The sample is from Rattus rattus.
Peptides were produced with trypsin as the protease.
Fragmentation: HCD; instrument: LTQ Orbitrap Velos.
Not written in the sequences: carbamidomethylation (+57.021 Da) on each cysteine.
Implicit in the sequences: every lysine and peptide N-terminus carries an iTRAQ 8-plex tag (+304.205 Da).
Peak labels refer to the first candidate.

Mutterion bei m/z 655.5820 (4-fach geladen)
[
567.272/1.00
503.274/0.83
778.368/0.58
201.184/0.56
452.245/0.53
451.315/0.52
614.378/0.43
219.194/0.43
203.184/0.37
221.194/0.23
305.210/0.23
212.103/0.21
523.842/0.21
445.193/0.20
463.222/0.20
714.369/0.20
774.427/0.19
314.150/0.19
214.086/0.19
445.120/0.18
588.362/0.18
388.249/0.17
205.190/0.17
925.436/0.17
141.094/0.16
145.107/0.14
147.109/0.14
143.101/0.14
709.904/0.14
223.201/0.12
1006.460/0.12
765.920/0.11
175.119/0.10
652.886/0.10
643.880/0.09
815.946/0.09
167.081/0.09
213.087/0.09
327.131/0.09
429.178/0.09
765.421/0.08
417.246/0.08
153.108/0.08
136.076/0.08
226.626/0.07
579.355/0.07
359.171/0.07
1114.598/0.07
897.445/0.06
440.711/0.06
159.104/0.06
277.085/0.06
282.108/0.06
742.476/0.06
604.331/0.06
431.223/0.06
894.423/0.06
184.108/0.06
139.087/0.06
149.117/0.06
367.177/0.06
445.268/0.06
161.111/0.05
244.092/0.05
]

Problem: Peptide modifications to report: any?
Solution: Yes, oxidation on M1 and oxidation on M6.

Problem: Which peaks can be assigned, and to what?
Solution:
- 451.315: y1 +K
- 614.378: y2 +Y
- 523.842: y3++ +K
- 588.362: y4++ +E
- 652.886: y5++ +E
- 709.904: y6++ +N
- 774.427: y7++ +E
- 452.245: b1 +M[+15.9949]
- 567.272: b2 +D
- 778.368: b4 +PN
- 925.436: b5 +F
- 579.355: y4-H2O++
- 643.880: y5-H2O++
- 765.421: y7-H2O++
- 765.920: y7-NH3++
- 503.274: b2-CH4SO
- 714.369: b4-CH4SO
- 897.445: a5
- 327.131: internal-DPN
- 359.171: internal-PNF
- 136.076: imm. Y
- 305.210: cleaved tag

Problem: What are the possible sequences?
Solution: M[+15.9949]DPNFM[+15.9949]ENEEKYK
Conf.: 0.99

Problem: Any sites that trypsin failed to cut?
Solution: Yes, 1; the enzyme did not cut after K11.

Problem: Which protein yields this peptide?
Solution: Pre-mRNA-splicing factor CWC22 homolog (LOC134479416, A0ABK0LKE9, Rattus norvegicus), residues 388 to 400; the same sequence is also encoded elsewhere (other genes: 5).

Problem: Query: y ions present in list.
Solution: y1, y2, y3, y4, y5, y6 and y7.

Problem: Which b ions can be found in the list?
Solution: b1, b2, b4 and b5.